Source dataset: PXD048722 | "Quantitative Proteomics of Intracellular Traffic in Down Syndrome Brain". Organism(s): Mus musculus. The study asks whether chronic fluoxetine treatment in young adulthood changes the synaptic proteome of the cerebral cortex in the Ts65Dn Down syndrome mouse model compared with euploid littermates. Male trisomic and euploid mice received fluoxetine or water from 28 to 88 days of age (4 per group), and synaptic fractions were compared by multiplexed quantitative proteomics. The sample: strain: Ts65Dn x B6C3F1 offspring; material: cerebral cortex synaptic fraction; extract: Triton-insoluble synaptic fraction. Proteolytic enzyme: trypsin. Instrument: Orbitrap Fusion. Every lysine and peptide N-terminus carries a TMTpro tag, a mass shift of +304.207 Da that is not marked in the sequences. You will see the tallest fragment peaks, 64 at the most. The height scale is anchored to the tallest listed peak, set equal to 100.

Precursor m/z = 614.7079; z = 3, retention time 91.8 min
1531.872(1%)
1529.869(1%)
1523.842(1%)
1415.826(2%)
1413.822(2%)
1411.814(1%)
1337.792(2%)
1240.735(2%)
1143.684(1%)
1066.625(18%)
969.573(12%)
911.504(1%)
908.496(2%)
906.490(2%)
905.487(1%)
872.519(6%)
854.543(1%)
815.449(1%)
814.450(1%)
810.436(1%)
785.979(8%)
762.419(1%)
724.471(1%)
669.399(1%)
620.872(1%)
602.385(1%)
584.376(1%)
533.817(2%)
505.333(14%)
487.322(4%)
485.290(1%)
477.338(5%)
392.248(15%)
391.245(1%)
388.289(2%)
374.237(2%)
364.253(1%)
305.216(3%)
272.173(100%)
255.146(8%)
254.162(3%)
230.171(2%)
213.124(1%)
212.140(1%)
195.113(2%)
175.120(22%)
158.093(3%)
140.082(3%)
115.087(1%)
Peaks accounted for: y1 +R (175.12), y2 +P (272.17), y7 (1143.68), y8 +P (1240.74), y8^2 (620.87), y9 +P (1337.79), y9^2 (669.40), b1 +S (392.25), b2 +L (505.33), b3 +P (602.39), b9^2 (785.98), y1-NH3 (158.09), y2-H2O (254.16), y2-NH3 (255.15), b2-H2O (487.32), b3-H2O (584.38), a1 (364.25), a2 (477.34), internal PP (195.11), internal PPPK (724.47), internal PPKLN (854.54), internal PKLND (872.52), internal PPKLND (969.57), intact tag (305.22)
Best hit: SLPPPKLNDPR
Confidence: 99%
Modifications: only the fixed ones | Calculated mass: 1841.1020 Da | Mass error: -0.1 ppm | Explained intensity: 81% | Bond coverage: 6 of 10 | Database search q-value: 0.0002 | Source protein: NADH dehydrogenase [ubiquinone] 1 subunit C2 (Ndufc2, Q9CQ54) | Residues: 20-30 | Measured neutral mass: 1841.102 Da | Residues whose order the peaks leave open: P5-D9